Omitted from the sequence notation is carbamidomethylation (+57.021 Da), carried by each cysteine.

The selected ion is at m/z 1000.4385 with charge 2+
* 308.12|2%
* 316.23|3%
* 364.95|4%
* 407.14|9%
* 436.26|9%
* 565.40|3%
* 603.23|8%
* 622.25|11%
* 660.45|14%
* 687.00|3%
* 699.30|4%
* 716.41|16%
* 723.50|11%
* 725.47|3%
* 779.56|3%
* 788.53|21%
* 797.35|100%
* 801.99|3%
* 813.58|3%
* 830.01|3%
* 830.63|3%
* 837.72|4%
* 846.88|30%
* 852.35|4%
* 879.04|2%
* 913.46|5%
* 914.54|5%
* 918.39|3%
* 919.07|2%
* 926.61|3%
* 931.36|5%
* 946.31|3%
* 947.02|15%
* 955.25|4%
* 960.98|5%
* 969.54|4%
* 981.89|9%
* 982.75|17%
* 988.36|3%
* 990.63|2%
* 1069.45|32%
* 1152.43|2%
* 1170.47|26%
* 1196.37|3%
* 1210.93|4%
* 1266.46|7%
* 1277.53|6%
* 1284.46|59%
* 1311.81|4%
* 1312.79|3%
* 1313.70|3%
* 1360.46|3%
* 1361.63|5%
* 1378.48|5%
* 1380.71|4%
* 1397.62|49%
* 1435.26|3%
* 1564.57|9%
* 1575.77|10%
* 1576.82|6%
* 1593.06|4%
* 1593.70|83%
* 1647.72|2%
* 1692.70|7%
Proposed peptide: FCVPVLNTGCETGETCR [secure, 99%]
Chemical formula: C81H130N24O29S3; Error: +1.3 ppm; Share of listed intensity explained: 79%; Cleavages seen: 12 of 16; Measured neutral mass: 1998.862 Da; Order not shown by the fragments: F1-C2, P4-V5, T15-R17
Explained peaks: 308.12 [b2], 407.14 [b3], 436.26 [y3], 565.40 [y4], 603.23 [b5], 622.25 [y5], 716.41 [b6], 723.50 [y6], 788.53 [y14-H2O 2+], 797.35 [y14 2+], 813.58 [b7-NH3], 846.88 [y15 2+], 852.35 [y7], 913.46 [b8-H2O], 914.54 [b8-NH3], 931.36 [b8], 988.36 [b9], 1069.45 [y9], 1152.43 [y10-H2O], 1170.47 [y10], 1266.46 [y11-H2O], 1277.53 [b11], 1284.46 [y11], 1360.46 [b12-H2O], 1361.63 [b12-NH3], 1378.48 [b12], 1397.62 [y12], 1564.57 [b14], 1575.77 [y14-H2O], 1576.82 [y14-H2O M+1], 1593.70 [y14], 1647.72 [b15-H2O], 1692.70 [y15]

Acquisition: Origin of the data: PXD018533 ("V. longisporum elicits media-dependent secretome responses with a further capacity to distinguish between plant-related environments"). organism=Verticillium longisporum. Sample conditions: strain: Vl43; material: culture supernatant (exoproteome); medium: simulated xylem medium; time: 4 days in test medium after 4 days pre-culture. The peptides result from digestion with trypsin. Fragment spectra were generated by CID and measured on LTQ Orbitrap Velos. Expect fragment mass errors of up to 0.5 m/z.